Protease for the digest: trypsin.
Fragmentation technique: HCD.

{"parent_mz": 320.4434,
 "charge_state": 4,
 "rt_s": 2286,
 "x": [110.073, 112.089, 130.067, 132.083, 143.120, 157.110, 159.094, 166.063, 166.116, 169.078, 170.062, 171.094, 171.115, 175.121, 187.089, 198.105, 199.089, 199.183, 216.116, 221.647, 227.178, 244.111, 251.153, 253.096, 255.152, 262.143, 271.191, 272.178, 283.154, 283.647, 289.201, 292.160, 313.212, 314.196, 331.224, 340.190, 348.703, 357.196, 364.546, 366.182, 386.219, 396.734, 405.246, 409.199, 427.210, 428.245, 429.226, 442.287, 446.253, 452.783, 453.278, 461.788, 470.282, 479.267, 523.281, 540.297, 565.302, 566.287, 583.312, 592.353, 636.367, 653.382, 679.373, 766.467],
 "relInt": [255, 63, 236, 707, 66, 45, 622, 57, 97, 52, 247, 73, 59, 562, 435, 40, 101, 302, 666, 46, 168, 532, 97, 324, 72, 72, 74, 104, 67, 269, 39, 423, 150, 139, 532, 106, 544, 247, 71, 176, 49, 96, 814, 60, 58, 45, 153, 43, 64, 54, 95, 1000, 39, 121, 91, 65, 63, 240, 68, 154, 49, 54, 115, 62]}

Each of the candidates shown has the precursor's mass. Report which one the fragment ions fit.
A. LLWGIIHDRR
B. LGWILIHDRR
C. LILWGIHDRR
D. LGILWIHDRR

Choice B (LGWILIHDRR).

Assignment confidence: 99%
Labelled peaks:
mz,ion
110.073,imm H
112.089,imm R-NH3
143.120,a2
157.110,y1-H2O
159.094,imm W
166.116,y2²⁺
171.115,b2
175.121,y1
199.183,int. IL-CO
216.116,int. GW-CO
227.178,int. IL
244.111,int. GW
251.153,int. IH
253.096,int. HD
283.154,y4-H2O²⁺
283.647,y4-NH3²⁺
292.160,y4²⁺
313.212,y2-H2O
314.196,y2-NH3
331.224,y2
340.190,y5-NH3²⁺
348.703,y5²⁺
357.196,b3
366.182,int. IHD
396.734,y6-NH3²⁺
405.246,y6²⁺
409.199,int. HDR
428.245,y3-H2O
429.226,y3-NH3
442.287,a4
446.253,y3
452.783,y7-H2O²⁺
453.278,y7-NH3²⁺
461.788,y7²⁺
470.282,b4
479.267,int. LIHD
565.302,y4-H2O
566.287,y4-NH3
583.312,y4
679.373,y5-NH3